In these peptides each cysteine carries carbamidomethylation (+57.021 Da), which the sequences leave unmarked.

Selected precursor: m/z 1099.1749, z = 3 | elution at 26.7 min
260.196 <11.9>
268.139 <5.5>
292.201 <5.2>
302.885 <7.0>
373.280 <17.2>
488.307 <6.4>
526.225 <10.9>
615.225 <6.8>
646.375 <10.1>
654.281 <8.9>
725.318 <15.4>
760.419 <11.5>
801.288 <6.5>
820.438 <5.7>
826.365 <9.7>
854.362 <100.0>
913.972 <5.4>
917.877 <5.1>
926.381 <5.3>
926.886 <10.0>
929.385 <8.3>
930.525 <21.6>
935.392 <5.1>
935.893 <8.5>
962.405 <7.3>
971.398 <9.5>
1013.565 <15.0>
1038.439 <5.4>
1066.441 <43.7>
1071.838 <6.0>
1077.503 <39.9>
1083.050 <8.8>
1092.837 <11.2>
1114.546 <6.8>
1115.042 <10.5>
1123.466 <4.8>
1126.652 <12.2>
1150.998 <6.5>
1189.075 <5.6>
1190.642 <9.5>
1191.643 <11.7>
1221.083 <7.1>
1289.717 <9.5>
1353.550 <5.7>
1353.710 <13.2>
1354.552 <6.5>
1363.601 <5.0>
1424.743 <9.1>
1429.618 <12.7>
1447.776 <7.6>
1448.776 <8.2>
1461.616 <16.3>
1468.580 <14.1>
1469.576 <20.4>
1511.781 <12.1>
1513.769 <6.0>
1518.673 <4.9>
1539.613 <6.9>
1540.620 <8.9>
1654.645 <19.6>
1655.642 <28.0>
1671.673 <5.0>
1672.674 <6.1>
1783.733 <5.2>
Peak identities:
y2: 260.196
y3: 373.280
y4: 488.307
y6: 646.375
y7: 760.419
y9: 930.525
b15: 1671.673
b2-NH3: 268.139
b4-NH3: 526.225
b5-NH3: 654.281
b6-NH3: 725.318
b7-NH3: 854.362
b9-NH3: 1066.441
b10-NH3: 1123.466
b12-NH3: 1353.550
b13-NH3: 1468.580
b14-NH3: 1539.613
b15-NH3: 1654.645
b17-NH3++: 935.392
precursor-H2O+++: 1092.837
int(PDGTED): 615.225
b17-NH3++ M+1: 935.893
b12-NH3 M+1: 1354.552
b13-NH3 M+1: 1469.576
b14-NH3 M+1: 1540.620
b15-NH3 M+1: 1655.642
b15 M+1: 1672.674
Interpretation: QREEQAEPDGTEDADKSAYLMGLNSADLLK as its M+1 isotope (prob. 60%)
Observed mass: 3294.503 Da (M+1 peak)

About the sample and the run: The analysed material came from Mus musculus. Sample conditions: genotype: wild type; treatment: anti-MCCA antibody pull-down. Peptides were produced with trypsin as the protease. MS2 spectra: HCD, acquired on Q Exactive.